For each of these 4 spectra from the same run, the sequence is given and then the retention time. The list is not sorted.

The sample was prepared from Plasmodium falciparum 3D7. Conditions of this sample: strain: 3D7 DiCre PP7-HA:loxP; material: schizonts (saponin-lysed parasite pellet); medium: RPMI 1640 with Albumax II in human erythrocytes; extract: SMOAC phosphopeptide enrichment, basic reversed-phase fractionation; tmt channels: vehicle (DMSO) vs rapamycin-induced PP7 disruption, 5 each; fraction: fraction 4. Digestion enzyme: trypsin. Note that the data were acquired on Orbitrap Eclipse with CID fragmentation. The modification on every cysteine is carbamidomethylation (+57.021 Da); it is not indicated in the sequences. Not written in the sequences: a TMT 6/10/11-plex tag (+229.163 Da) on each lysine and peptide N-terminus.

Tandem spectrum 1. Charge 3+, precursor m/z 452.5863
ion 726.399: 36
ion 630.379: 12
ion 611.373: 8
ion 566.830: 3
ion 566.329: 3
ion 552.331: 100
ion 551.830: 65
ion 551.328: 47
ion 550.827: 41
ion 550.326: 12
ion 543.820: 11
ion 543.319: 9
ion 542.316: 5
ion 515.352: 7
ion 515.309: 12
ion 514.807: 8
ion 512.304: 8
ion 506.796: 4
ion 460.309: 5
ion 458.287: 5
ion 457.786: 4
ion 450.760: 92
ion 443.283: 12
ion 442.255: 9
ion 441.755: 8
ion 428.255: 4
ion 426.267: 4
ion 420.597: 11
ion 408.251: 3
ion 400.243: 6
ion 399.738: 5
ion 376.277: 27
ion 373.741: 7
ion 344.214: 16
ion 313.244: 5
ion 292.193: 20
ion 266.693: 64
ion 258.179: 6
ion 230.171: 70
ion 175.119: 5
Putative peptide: NVS[Phospho]VDRK
Certainty: high
Ion assignments: 230.171 -> cleaved tag | 258.179 -> y2-NH3++ | 266.693 -> y2++ | 344.214 -> b1 | 373.741 -> y4++ | 376.277 -> y1 | 408.251 -> y5-H3PO4++ | 441.755 -> b6-H3PO4++ | 443.283 -> b2 | 457.786 -> y6-H3PO4++ | 458.287 -> y6-H3PO4++ 13C | 512.304 -> b3-H3PO4 | 515.352 -> y2-NH3 | 611.373 -> b4-H3PO4 | 630.379 -> y3-NH3 | 726.399 -> b5-H3PO4
Recorded at 31.8 min

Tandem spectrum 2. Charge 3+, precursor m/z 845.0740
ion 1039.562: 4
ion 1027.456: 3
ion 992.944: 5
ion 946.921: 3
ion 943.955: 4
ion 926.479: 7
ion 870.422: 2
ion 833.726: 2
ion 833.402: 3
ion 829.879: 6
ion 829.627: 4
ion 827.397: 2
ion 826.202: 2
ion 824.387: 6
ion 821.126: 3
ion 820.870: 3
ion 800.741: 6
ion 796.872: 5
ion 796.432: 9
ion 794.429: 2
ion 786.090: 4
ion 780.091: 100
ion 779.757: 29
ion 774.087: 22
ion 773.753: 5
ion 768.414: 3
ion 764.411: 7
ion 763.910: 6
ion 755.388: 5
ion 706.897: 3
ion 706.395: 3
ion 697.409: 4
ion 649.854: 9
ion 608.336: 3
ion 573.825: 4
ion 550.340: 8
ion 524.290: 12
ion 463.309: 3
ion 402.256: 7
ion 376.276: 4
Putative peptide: TKDEDVS[Phospho]T[Phospho]LDNFSSK
Certainty: high
Ion assignments: 376.276 -> y1 | 402.256 -> b3++ | 463.309 -> y2 | 524.290 -> b5++ | 550.340 -> y3 | 573.825 -> b6++ | 608.336 -> b7-H3PO4++ | 697.409 -> y4 | 755.388 -> b9-H3PO4++ | 794.429 -> y5-NH3 | 926.479 -> y6 | 1039.562 -> y7
Recorded at 90.8 min

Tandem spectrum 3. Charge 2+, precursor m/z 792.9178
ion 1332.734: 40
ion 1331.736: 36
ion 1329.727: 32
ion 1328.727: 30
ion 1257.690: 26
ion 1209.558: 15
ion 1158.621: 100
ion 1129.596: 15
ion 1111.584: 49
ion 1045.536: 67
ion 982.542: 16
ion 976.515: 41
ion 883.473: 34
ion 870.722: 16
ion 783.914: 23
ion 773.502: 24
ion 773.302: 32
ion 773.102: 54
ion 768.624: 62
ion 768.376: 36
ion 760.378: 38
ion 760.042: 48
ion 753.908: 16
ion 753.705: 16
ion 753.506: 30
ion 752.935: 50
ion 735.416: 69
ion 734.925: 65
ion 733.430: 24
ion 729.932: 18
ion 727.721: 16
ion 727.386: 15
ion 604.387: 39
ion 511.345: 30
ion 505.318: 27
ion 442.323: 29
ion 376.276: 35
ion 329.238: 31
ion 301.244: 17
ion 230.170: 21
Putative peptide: VLS[Phospho]NEEVEK
Certainty: high
Ion assignments: 230.170 -> cleaved tag | 301.244 -> a1 | 329.238 -> b1 | 376.276 -> y1 | 442.323 -> b2 | 505.318 -> y2 | 511.345 -> b3-H3PO4 | 604.387 -> y3 | 733.430 -> y4 | 783.914 -> p-H2O++ | 883.473 -> b6-H3PO4 | 976.515 -> y6 | 982.542 -> b7-H3PO4 | 1045.536 -> y7-H3PO4 | 1111.584 -> b8-H3PO4 | 1158.621 -> y8-H3PO4 | 1209.558 -> b8
Recorded at 70.9 min

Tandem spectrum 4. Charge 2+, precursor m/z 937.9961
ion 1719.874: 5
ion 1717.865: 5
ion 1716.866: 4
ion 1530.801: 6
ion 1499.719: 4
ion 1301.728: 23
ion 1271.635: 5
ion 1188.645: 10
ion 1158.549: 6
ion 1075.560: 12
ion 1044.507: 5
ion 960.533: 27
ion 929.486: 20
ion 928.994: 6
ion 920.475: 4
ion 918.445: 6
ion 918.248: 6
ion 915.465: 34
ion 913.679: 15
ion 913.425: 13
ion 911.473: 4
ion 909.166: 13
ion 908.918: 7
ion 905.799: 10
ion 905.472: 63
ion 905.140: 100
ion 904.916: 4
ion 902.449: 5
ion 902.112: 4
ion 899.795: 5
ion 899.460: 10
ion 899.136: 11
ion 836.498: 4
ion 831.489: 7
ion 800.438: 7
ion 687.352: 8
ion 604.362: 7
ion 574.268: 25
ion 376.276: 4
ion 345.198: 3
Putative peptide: DNDIIDENINNK
Certainty: high
Ion assignments: 345.198 -> b1 | 376.276 -> y1 | 574.268 -> b3 | 604.362 -> y3 | 687.352 -> b4 | 800.438 -> b5 | 831.489 -> y5 | 915.465 -> b6 | 928.994 -> p-H2O++ | 929.486 -> p-NH3++ | 960.533 -> y6 | 1044.507 -> b7 | 1075.560 -> y7 | 1158.549 -> b8 | 1188.645 -> y8 | 1271.635 -> b9 | 1301.728 -> y9 | 1499.719 -> b11 | 1530.801 -> y11
Recorded at 70.1 min